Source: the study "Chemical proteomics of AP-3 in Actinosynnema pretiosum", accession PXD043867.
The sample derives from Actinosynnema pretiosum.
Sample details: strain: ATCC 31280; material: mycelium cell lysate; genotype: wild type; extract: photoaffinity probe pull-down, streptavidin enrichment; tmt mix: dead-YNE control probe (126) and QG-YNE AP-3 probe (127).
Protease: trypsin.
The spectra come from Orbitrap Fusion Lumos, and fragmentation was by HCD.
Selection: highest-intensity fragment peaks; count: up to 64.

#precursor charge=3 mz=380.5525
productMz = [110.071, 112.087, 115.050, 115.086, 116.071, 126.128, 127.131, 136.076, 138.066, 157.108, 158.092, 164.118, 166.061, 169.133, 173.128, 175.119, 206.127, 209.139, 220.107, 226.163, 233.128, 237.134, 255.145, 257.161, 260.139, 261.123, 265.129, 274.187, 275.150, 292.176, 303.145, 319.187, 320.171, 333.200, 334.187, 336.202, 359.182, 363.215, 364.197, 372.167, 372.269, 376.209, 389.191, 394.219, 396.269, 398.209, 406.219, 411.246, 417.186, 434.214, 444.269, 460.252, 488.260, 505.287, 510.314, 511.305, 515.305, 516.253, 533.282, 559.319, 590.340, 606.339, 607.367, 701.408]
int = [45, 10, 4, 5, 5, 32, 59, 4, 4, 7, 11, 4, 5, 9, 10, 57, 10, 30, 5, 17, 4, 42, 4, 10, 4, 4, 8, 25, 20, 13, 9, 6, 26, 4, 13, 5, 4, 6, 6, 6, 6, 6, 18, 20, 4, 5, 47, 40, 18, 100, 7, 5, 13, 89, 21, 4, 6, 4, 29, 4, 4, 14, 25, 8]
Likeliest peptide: RYNVPVHVR [firm]
Monoisotopic mass: 1138.6360 Da | Matched intensity: 68% | Bonds covered: 7 of 8 | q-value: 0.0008 | Source protein: Aspartokinase (KCV87_19440, A0AA45L1U0) | Location: 222-230
Peak labels: b3+ 434.214, a4+ 505.287, y1+ 175.119, a3+ 406.219, Imm-H 110.071, internal VH 237.134, y3+ 411.246, internal VH-CO 209.139, b4+ 533.282, b2+ 320.171, y5+ 607.367, y2+ 274.187, y4+ 510.314, y3-NH3+ 394.219, b3-NH3+ 417.186, internal PVH 334.187, a2+ 292.176, y1-NH3+ 158.092, y3++ 206.127, Imm-R-NH3 112.087, y2-NH3+ 257.161, b2-NH3+ 303.145, y1-H2O+ 157.108, internal VHV 336.202, Imm-Y 136.076, y5-NH3+ 590.340, b4-NH3+ 516.253